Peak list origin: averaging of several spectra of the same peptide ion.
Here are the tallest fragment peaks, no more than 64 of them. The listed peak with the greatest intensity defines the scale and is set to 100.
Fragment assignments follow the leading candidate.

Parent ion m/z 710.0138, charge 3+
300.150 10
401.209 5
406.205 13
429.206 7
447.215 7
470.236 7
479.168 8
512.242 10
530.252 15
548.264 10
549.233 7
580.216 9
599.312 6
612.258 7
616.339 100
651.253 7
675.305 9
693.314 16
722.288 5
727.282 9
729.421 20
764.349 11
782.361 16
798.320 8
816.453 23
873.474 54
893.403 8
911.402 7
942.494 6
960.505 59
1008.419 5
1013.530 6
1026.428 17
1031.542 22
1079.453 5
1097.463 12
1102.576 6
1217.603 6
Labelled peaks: 406.21: y3+, 616.34: y5+, 729.42: y6+, 816.45: y7+, 873.47: y8+, 960.51: y9+, 1031.54: y10+, 1102.58: y11+, 1217.60: y12+, 300.15: b3+, 447.22: b4+, 548.26: b5+, 782.36: b7+, 911.40: b8+, 1026.43: b9+, 1097.46: b10+, 599.31: y5-NH3+, 942.49: y9-H2O+, 1013.53: y10-H2O+, 429.21: b4-H2O+, 530.25: b5-H2O+, 693.31: b6-H2O+, 764.35: b7-H2O+, 1008.42: b9-H2O+, 1079.45: b10-H2O+, 470.24: internal PLMQ, 479.17: internal YAED
Shortlist:
- EAVFTYAEDAASGSLPLMQK (confidence 99%)
Modifications: none
Chemical formula: C94H146N22O32S
Monoisotopic mass: 2127.0194 Da

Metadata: Sample source (organism): Zea mays. Fragmentation was done with CID.